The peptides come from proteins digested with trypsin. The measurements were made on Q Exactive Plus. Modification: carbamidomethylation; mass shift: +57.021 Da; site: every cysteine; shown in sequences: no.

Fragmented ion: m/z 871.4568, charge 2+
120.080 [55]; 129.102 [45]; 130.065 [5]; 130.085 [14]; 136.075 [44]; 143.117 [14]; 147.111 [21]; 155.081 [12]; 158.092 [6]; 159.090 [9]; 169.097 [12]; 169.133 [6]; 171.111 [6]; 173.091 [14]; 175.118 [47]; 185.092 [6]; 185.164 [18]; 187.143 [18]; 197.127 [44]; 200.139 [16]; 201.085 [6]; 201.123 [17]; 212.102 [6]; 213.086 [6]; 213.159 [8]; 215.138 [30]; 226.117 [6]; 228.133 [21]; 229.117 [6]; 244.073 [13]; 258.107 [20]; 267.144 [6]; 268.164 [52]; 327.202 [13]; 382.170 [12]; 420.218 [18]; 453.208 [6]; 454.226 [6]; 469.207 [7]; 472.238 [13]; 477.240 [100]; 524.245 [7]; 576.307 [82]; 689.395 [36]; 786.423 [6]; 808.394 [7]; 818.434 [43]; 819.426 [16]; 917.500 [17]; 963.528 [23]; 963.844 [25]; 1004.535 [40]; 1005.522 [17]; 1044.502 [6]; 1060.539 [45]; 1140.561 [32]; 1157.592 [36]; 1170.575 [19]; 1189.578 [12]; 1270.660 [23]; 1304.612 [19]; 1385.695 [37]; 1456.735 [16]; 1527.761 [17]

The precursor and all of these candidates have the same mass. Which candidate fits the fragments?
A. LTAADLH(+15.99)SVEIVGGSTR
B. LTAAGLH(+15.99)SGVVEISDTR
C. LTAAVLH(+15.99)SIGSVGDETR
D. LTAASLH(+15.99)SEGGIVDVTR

LTAADLH(+15.99)SVEIVGGSTR, option A.

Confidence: 90%
Peak labels: 477.24 -> y5, 576.31 -> y6, 268.16 -> b3-H2O, 175.12 -> y1, 197.13 -> b2-H2O, 818.43 -> y8, 1004.54 -> y10, 1385.70 -> y13, 689.40 -> y7, 1157.59 -> y11, 1140.56 -> y11-NH3, 215.14 -> b2, 1270.66 -> y12, 258.11 -> int(AAD), 185.16 -> int(IV-CO), 187.14 -> a2, 420.22 -> y4, 201.12 -> int(DL-CO), 917.50 -> y9, 1527.76 -> y15, 1456.74 -> y14, 173.09 -> int(TA), 472.24 -> b5, 327.20 -> int(IVGG), 155.08 -> int(TA-H2O), 382.17 -> int(DLH(+15.99)), 213.16 -> int(IV), 453.21 -> int(ADLH(+15.99)), 158.09 -> y1-NH3, 229.12 -> int(DL), 454.23 -> b5-H2O, 267.14 -> int(LH(+15.99))